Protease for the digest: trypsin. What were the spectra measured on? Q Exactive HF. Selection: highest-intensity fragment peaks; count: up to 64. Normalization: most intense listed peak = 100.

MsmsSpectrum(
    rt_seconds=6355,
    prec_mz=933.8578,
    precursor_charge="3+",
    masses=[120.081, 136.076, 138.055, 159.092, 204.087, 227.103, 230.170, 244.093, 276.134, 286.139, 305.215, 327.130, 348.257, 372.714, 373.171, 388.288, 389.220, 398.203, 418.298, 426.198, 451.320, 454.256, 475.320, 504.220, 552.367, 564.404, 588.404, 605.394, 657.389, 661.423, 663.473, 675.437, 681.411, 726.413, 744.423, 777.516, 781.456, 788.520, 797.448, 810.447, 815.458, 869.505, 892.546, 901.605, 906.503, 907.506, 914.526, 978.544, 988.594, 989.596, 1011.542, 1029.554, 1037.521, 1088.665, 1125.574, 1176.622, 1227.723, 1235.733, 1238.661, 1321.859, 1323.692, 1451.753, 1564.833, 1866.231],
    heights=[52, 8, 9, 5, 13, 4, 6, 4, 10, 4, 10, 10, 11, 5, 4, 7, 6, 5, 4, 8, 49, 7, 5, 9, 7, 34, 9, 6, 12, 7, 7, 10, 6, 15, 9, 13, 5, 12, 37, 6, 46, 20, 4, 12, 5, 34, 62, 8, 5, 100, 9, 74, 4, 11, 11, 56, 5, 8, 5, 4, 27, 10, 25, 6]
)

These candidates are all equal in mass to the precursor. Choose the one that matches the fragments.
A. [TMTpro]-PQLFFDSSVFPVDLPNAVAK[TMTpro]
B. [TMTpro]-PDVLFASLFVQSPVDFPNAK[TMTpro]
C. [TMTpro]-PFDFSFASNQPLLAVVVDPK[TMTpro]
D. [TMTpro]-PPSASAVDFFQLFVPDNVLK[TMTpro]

Candidate D.

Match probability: 0.99
Ions assigned:
| m/z | ion |
|---|---|
| 120.081 | imm. F |
| 276.134 | int. FQ |
| 286.139 | int. AVD |
| 305.215 | whole tag |
| 327.130 | int. PDN |
| 373.171 | int. SAVD |
| 389.220 | int. FQL |
| 426.198 | int. VPDN |
| 451.320 | y1 |
| 564.404 | y2 |
| 657.389 | b4 |
| 663.473 | y3 |
| 726.413 | b5-H2O |
| 744.423 | b5 |
| 777.516 | y4 |
| 797.448 | b6-H2O |
| 815.458 | b6 |
| 892.546 | y5 |
| 914.526 | b7 |
| 989.596 | y6 |
| 1011.542 | b8-H2O |
| 1029.554 | b8 |
| 1088.665 | y7 |
| 1176.622 | b9 |
| 1235.733 | y8 |
| 1323.692 | b10 |
| 1451.753 | b11 |
| 1564.833 | b12 |